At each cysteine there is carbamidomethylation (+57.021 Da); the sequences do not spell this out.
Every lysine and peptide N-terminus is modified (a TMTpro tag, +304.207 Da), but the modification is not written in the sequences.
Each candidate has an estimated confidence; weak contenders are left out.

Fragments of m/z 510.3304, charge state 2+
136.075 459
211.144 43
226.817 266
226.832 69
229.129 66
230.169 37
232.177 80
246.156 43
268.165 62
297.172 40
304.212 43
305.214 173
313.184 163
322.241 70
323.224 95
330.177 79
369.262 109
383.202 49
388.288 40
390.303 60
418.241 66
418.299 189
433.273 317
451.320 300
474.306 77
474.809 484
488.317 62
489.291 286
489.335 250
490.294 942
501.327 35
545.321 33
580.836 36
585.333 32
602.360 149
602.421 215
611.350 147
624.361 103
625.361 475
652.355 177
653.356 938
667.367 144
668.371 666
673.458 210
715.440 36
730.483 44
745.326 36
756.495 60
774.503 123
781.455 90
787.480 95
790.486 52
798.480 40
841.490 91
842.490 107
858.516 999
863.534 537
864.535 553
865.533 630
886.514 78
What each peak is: 246.156 (y2 +AR); 418.241 (y4 +AT); 602.360 (y6 +AI); 418.299 (b1 +I); 489.335 (b2 +A); 602.421 (b3 +I); 673.458 (b4 +A); 774.503 (b5 +T); 229.129 (y2-NH3); 330.177 (y3-NH3); 585.333 (y6-NH3); 756.495 (b5-H2O); 390.303 (a1); 501.327 (p-H2O++); 305.214 (cleaved tag)
Candidate sequences:
- IAIATAR (strong)
Modifications: only the fixed ones; Formula: C39[13C]7H83N11[15N]2O12; Mass error: +0.3 ppm; Explained intensity: 15%; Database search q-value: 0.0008; Source protein: CDP-D-glucose-4,6-dehydratase (rfbG, Q6MMG6); Residues: 184-190; Observed mass: 1018.646 Da; Residues the ladder does not order: A6-R7

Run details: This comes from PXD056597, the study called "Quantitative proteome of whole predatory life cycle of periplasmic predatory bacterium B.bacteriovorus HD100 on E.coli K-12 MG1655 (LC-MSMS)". The material is from Bdellovibrio bacteriovorus HD100. Conditions of this sample: strain: HD100 and K-12 MG1655; material: cell pellet; genotype: wild type; medium: Ca/HEPES buffer. The peptides result from digestion with trypsin. Data were collected on Orbitrap Fusion Lumos.